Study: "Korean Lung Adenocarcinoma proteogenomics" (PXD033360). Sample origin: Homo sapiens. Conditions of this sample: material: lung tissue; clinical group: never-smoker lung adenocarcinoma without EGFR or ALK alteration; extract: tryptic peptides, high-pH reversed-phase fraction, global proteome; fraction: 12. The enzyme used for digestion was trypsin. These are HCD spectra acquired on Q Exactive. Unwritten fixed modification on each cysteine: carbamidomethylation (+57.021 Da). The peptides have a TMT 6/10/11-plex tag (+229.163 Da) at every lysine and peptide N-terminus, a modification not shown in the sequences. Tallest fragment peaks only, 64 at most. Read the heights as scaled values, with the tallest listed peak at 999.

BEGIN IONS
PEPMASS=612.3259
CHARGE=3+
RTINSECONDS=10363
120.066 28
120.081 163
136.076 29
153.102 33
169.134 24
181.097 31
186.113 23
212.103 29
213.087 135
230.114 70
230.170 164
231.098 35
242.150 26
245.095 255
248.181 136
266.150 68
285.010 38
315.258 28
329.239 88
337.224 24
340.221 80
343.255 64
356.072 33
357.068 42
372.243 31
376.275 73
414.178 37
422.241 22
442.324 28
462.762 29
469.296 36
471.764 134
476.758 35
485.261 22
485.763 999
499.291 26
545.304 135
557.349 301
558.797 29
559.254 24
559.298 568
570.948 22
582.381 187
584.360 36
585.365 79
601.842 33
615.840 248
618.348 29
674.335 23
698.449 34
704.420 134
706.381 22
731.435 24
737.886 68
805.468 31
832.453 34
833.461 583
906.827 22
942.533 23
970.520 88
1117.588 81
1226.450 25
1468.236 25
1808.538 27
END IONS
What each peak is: 120.066 y1+; 120.081 imm F; 230.114 y2-H2O+; 230.170 whole tag; 231.098 y2-NH3+; 242.150 LQ internal; 245.095 PM[Oxidation] internal; 329.239 b1+; 414.178 FEH internal; 442.324 b2+; 476.758 b6-H2O++; 485.763 b6++; 557.349 b3+; 559.298 b7++; 615.840 b8++; 704.420 b4+; 737.886 b10++; 805.468 a5+; 833.461 b5+; 970.520 b6+; 1117.588 b7+
ID: VLDFEHFLPM[Oxidation]LQT
Match confidence: 0.80
Not ruled out: VLDFEHFLP[Oxidation]MLQT (0.20)
Same sequence; the site is what is uncertain.
From protein: Myosin light polypeptide 6 (MYL6, P60660) | Taxon: Homo sapiens